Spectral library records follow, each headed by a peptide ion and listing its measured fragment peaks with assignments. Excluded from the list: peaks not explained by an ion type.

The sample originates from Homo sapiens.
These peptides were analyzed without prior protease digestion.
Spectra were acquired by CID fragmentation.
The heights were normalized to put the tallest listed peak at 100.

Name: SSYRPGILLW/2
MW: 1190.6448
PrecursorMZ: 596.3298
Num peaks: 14
205.097 24 y1+
227.175 4 internal IL
318.180 14 y2+
431.264 23 y3+
437.742 5 b8++
494.236 22 b4+
494.284 62 b9++
509.296 2 y8++
698.422 18 y6+
761.392 56 b7+
854.525 1 y7+
874.476 32 b8+
987.560 100 b9+
1017.583 4 y8+
P(correct): 0.99

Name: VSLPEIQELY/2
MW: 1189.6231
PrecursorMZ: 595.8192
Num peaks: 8
295.165 6 y2+
552.265 100 y4+
639.370 80 b6+
665.350 11 y5+
767.431 18 b7+
891.445 27 y7+
896.469 8 b8+
1009.554 51 b9+
P(correct): 0.99